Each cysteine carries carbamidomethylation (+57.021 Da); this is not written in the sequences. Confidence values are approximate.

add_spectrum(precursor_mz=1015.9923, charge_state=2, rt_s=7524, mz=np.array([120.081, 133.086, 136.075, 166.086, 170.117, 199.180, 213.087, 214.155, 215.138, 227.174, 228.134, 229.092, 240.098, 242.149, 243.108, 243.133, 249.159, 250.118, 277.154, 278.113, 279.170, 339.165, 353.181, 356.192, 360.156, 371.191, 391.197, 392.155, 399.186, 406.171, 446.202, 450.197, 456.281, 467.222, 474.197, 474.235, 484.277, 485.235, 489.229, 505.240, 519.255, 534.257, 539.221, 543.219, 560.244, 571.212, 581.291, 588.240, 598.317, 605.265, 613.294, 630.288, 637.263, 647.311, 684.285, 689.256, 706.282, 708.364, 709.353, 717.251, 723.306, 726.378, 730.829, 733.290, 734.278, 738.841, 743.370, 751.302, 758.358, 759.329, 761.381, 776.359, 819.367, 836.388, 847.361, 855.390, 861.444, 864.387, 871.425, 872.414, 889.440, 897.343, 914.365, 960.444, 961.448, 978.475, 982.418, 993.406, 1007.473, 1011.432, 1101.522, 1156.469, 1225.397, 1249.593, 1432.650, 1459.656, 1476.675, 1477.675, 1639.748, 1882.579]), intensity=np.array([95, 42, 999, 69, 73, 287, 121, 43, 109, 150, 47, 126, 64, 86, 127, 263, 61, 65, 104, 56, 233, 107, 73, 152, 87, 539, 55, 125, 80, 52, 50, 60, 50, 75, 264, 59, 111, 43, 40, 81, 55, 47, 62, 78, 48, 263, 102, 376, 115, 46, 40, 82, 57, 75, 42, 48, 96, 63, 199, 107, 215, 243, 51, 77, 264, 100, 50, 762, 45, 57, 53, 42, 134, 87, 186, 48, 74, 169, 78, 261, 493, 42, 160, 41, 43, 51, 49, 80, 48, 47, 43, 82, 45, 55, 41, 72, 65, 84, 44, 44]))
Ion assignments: y1 (166.086); y2 (279.170); b2 (243.133); b3 (371.191); b4 (484.277); b5 (598.317); b6 (726.378); b7 (889.440); b9 (1101.522); b12 (1476.675); b13 (1639.748); b3-H2O (353.181); b5-NH3 (581.291); b6-H2O (708.364); b6-NH3 (709.353); b7-H2O (871.425); b7-NH3 (872.414); b12-NH3 (1459.656); a2 (215.138); a4 (456.281); a7 (861.444); parent-NH3^2 (1007.473); internal QLN (356.192); internal PDF (360.156); internal NYL (391.197); internal NNY (392.155); internal NQY (406.171); internal PDFN (474.197); internal EQLN (485.235); internal NNYL (505.240); internal LNQY (519.255); internal FNNY (539.221); internal PDFNN (588.240); internal PDFNNY (751.302); imm(F) (120.081); imm(Y) (136.075); b12 isotope (1477.675)
Sequences that fit: {"LEQLNQYPDFNNYLIF": "firm"}
PTMs: none; Chemical formula: C96H135N21O28; Precursor mass error: -4.2 ppm; Share of listed intensity explained: 56%; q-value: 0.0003; From protein: Transportin-1 (TNPO1, Q92973); Position in protein: 45-60; Taxon: Homo sapiens; Observed mass: 2029.970 Da; Cleavage: one end was not made by the enzyme; Residues whose order the peaks leave open: L1-E2, P8-D9, F10-N12

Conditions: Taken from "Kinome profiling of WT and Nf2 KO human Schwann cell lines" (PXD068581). The sample was sourced from Homo sapiens. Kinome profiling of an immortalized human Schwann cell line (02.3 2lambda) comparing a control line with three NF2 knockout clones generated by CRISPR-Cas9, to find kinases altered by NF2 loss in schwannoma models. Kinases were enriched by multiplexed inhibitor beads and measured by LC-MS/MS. Sample conditions: strain: hTERT ipn02.3 2lambda Schwann cell line; material: cultured Schwann cells; genotype: NF2 knockout; clone: NF2 knockout clone 3; medium: DMEM with 10% fetal bovine serum; extract: multiplexed kinase inhibitor bead (MIB) enrichment. Enzyme used for proteolysis: trypsin. Fragmentation by HCD; spectra measured on Q Exactive HF.